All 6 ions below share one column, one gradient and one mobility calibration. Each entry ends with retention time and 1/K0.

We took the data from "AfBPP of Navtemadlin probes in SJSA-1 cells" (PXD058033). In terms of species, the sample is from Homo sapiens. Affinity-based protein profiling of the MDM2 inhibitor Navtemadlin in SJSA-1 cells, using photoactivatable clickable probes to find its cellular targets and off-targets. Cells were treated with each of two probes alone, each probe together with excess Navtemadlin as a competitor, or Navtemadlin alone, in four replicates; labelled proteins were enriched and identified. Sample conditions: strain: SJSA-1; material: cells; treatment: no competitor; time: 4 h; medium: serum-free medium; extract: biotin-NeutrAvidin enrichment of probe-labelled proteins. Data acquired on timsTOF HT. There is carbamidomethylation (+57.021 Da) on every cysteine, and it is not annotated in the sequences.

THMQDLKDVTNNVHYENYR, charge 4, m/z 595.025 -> 1/K0 0.914, RT 9.0 min
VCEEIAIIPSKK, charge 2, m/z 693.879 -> 1/K0 1.045, RT 8.1 min
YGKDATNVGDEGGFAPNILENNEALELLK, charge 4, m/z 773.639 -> 1/K0 1.079, RT 16.7 min
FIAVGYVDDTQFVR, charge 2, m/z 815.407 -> 1/K0 1.114, RT 15.6 min
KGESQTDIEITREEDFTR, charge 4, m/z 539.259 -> 1/K0 0.896, RT 8.0 min
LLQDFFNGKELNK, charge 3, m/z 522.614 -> 1/K0 0.862, RT 14.1 min